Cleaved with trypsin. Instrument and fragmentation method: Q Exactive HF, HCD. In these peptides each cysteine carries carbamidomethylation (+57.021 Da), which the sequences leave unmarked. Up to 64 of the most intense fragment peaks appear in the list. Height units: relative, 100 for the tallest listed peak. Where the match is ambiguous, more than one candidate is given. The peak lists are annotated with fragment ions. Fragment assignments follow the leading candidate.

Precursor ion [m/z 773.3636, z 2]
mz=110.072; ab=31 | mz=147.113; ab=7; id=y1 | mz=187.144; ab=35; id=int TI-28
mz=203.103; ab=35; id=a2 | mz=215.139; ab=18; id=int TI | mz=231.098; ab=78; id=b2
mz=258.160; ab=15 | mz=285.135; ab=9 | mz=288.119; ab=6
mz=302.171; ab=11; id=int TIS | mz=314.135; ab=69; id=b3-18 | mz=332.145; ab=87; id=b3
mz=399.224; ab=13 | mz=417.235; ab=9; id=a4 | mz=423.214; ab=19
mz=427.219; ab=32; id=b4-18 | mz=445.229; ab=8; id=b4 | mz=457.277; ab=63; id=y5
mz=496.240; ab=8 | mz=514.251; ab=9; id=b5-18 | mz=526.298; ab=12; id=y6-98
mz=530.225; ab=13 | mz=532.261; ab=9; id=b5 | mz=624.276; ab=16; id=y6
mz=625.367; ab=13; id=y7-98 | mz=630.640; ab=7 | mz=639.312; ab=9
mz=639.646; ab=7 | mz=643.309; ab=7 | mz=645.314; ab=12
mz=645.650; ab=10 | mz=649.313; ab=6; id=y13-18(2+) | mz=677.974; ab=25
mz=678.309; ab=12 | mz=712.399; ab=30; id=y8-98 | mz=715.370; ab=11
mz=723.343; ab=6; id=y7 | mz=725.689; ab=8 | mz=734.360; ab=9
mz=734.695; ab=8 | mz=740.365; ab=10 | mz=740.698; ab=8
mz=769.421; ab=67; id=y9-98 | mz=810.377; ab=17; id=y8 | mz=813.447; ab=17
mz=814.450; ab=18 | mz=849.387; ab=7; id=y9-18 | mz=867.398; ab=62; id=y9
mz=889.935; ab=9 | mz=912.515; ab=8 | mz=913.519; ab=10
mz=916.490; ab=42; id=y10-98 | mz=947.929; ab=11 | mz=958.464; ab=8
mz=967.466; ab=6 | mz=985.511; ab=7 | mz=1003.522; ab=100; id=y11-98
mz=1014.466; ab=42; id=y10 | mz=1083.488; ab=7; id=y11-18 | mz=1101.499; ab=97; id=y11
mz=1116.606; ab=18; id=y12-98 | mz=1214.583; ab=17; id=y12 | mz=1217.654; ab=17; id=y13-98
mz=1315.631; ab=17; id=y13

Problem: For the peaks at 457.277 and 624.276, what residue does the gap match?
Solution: The separation is 166.999, consistent with serine (S) with phosphorylation at residue mass 166.998.

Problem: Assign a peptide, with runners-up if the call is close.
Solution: TETISFGSVS[+79.9663]PGGVK
Certainty: 0.99
Other candidates: nothing close

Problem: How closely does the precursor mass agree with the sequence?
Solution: The error is +0.2 ppm relative to the theoretical m/z of 773.3635.

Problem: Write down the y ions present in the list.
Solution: y1, y5, y6, y7, y8, y9, y10, y11, y12 and y13.

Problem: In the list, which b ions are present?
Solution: b2, b3, b4 and b5.